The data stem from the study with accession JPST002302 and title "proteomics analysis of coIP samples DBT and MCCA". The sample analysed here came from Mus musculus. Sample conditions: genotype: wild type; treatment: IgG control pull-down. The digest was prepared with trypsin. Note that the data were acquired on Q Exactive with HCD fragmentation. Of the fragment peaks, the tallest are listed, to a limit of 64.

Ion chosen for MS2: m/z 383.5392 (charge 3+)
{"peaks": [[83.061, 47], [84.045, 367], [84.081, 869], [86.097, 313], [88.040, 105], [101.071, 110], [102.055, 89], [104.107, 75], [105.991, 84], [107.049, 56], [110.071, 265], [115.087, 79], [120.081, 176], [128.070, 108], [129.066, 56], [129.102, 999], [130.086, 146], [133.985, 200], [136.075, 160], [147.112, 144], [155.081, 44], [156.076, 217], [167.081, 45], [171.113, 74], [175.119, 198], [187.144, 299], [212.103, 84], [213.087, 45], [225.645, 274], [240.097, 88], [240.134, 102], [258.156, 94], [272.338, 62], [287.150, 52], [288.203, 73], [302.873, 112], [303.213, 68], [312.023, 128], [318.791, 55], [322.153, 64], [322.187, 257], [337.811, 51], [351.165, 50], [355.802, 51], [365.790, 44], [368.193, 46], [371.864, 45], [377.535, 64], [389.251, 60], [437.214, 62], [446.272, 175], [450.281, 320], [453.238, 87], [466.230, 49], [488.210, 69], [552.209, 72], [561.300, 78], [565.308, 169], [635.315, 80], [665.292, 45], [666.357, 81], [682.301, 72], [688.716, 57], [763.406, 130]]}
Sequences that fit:
* QEKPTDFRK (99%)
Chemical formula: C50H81N15O16 | Calculated mass: 1147.5986 Da | Precursor error: -2.4 ppm | Matched intensity: 49% | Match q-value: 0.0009 | Species: Mus musculus | Measured neutral mass: 1147.596 Da | Residues whose order the peaks leave open: Q1-K3
Peaks accounted for: 84.045 -> imm E-H2O, 84.081 -> imm K-NH3, 88.040 -> imm D, 101.071 -> a1, 102.055 -> imm E, 120.081 -> imm F, 129.102 -> y1-H2O, 130.086 -> y1-NH3, 147.112 -> y1, 225.645 -> y3(2+), 240.097 -> b2-H2O, 303.213 -> y2, 368.193 -> b3-H2O, 377.535 -> p-H2O(3+), 450.281 -> y3, 466.230 -> b4-NH3, 565.308 -> y4, 666.357 -> y5, 682.301 -> b6-NH3, 763.406 -> y6